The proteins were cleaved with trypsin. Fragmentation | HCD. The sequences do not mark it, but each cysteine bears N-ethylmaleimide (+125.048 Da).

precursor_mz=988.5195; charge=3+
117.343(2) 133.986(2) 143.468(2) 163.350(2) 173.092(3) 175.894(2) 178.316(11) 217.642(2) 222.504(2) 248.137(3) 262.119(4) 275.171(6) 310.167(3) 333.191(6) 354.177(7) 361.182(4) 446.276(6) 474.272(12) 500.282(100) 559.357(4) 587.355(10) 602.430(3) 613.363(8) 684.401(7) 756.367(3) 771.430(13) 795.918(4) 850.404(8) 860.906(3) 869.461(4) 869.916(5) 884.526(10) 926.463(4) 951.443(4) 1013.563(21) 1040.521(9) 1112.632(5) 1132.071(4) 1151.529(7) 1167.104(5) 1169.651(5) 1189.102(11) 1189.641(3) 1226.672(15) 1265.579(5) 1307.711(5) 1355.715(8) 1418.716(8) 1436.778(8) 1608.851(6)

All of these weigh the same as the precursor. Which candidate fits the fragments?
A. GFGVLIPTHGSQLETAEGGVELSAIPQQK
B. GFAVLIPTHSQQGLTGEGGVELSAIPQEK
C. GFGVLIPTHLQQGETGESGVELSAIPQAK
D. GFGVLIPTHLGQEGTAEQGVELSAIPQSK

A

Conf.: near certain, 99%
Fragment matches: TA internal = 173.092, b3+ = 262.119, y2+ = 275.171, a4+ = 333.191, PQQ internal = 354.177, b4+ = 361.182, a5+ = 446.276, b5+ = 474.272, y4+ = 500.282, a6+ = 559.357, b6+ = 587.355, y5+ = 613.363, b7+ = 684.401, y7+ = 771.430, b16-H2O++ = 795.918, y8+ = 884.526, b19++ = 926.463, y9+ = 1013.563, b21++ = 1040.521, y10+ = 1112.632, b23-NH3++ = 1132.071, b24-H2O++ = 1167.104, y11+ = 1169.651, y23++ = 1189.102, y12+ = 1226.672, b13+ = 1307.711, y13+ = 1355.715, b16+ = 1608.851